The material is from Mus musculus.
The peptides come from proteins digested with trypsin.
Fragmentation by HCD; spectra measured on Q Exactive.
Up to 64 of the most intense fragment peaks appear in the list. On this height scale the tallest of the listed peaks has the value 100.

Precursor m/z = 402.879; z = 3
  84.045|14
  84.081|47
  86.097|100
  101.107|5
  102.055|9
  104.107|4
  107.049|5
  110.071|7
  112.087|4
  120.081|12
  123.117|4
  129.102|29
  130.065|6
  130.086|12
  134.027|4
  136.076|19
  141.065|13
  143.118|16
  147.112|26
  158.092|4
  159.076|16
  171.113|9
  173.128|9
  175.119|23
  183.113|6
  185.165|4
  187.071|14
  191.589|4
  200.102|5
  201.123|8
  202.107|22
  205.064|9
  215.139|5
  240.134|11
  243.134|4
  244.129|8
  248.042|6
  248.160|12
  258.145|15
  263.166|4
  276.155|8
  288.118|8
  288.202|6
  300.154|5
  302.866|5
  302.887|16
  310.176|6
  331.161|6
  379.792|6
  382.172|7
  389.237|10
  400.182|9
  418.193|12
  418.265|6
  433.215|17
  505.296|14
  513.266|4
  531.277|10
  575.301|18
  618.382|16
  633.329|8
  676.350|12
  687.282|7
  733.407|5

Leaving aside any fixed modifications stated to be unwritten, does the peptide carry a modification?
The answer is no.

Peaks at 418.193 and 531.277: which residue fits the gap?
It works out to 113.084, which fits leucine or isoleucine (L/I) (residue mass 113.084).

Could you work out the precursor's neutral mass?
By the relation M = (m/z − 1.00728) × 3, M is 1205.615 Da.

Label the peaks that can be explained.
mz,ion
84.045,imm. E-H2O
84.081,imm. K-NH3
86.097,imm. L/I
101.107,a1
102.055,imm. E
129.102,y1-H2O
130.086,y1-NH3
147.112,y1
244.129,b2
258.145,y2-H2O
276.155,y2
288.118,internal TGE
300.154,internal GEL
331.161,b3
389.237,y3
400.182,b4-H2O
418.193,b4
513.266,b5-H2O
531.277,b5
575.301,y5
676.350,y6

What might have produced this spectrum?
KDSSITGELEK, 99%

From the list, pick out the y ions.
y1, y2, y3, y5 and y6.

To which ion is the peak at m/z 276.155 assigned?
The annotation at m/z 276.155 is y2, which stands for the last 2 residues (EK), charge 1+.

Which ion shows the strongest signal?
m/z 86.097 is assigned as imm. L/I, that is, the immonium ion of leucine or isoleucine.

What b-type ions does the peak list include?
b2, b3, b4 and b5.